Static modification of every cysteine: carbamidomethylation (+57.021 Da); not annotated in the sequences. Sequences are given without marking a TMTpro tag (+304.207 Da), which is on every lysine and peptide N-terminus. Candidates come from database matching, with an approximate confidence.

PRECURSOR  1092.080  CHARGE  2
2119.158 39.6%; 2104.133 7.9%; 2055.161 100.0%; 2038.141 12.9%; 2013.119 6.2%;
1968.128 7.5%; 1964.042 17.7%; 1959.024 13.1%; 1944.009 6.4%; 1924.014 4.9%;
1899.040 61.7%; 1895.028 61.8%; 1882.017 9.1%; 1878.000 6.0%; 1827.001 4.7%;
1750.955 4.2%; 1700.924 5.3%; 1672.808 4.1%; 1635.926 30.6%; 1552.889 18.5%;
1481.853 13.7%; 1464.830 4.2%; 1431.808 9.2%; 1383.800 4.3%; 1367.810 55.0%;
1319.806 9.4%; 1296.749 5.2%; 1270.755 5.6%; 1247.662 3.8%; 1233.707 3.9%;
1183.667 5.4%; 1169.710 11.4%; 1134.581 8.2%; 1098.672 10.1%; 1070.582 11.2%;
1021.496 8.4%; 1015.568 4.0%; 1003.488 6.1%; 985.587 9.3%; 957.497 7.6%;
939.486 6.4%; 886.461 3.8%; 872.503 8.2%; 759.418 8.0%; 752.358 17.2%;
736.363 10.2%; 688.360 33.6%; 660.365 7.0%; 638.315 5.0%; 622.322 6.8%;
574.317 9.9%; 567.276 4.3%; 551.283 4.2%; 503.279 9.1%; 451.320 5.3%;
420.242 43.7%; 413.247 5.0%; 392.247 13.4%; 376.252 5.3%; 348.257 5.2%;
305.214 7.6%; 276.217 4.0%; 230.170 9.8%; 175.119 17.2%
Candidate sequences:
#1 DM(ox)ANPTALLLSAVMM(ox)LR (50%)
#2 DM(ox)ANPTALLLSAVM(ox)MLR (50%)
The site of the modification is ambiguous.
Protein match: Isocitrate dehydrogenase [NAD] subunit alpha, mitochondrial (IDH3A, P50213) | Precursor neutral mass: 2182.145 Da
Interpreted peaks under the best match:
2119.158 39.6% "unassigned"; 2104.133 7.9% "unassigned"; 2055.161 100.0% "unassigned"; 2038.141 12.9% "unassigned"; 2013.119 6.2% "unassigned";
1968.128 7.5% "unassigned"; 1964.042 17.7% "unassigned"; 1959.024 13.1% "unassigned"; 1944.009 6.4% "unassigned"; 1924.014 4.9% "unassigned";
1899.040 61.7% "unassigned"; 1895.028 61.8% "unassigned"; 1882.017 9.1% "unassigned"; 1878.000 6.0% "unassigned"; 1827.001 4.7% "unassigned";
1750.955 4.2% "unassigned"; 1700.924 5.3% "unassigned"; 1672.808 4.1% "unassigned"; 1635.926 30.6% "unassigned"; 1552.889 18.5% "y15-CH4SO";
1481.853 13.7% "y14-CH4SO"; 1464.830 4.2% "unassigned"; 1431.808 9.2% "y13"; 1383.800 4.3% "unassigned"; 1367.810 55.0% "y13-CH4SO";
1319.806 9.4% "unassigned"; 1296.749 5.2% "b10-CH4SO"; 1270.755 5.6% "y12-CH4SO"; 1247.662 3.8% "b9"; 1233.707 3.9% "y11";
1183.667 5.4% "b9-CH4SO"; 1169.710 11.4% "y11-CH4SO"; 1134.581 8.2% "b8"; 1098.672 10.1% "y10-CH4SO"; 1070.582 11.2% "b8-CH4SO";
1021.496 8.4% "b7"; 1015.568 4.0% "unassigned"; 1003.488 6.1% "b7-H2O"; 985.587 9.3% "y9-CH4SO"; 957.497 7.6% "b7-CH4SO";
939.486 6.4% "unassigned"; 886.461 3.8% "b6-CH4SO"; 872.503 8.2% "y8-CH4SO"; 759.418 8.0% "y7-CH4SO"; 752.358 17.2% "b4";
736.363 10.2% "unassigned"; 688.360 33.6% "b4-CH4SO"; 660.365 7.0% "unassigned"; 638.315 5.0% "b3"; 622.322 6.8% "unassigned";
574.317 9.9% "b3-CH4SO"; 567.276 4.3% "b2"; 551.283 4.2% "unassigned"; 503.279 9.1% "b2-CH4SO"; 451.320 5.3% "unassigned";
420.242 43.7% "b1"; 413.247 5.0% "unassigned"; 392.247 13.4% "a1"; 376.252 5.3% "unassigned"; 348.257 5.2% "unassigned";
305.214 7.6% "cleaved tag"; 276.217 4.0% "unassigned"; 230.170 9.8% "unassigned"; 175.119 17.2% "y1"

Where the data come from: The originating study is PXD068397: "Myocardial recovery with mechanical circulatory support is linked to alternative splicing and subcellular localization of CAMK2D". Biological source: Homo sapiens. Proteolytic enzyme: trypsin. MS/MS acquired on Q Exactive HF-X. The peak lists were processed by MaxQuant, which moves fragments of known charge to their 1+ m/z.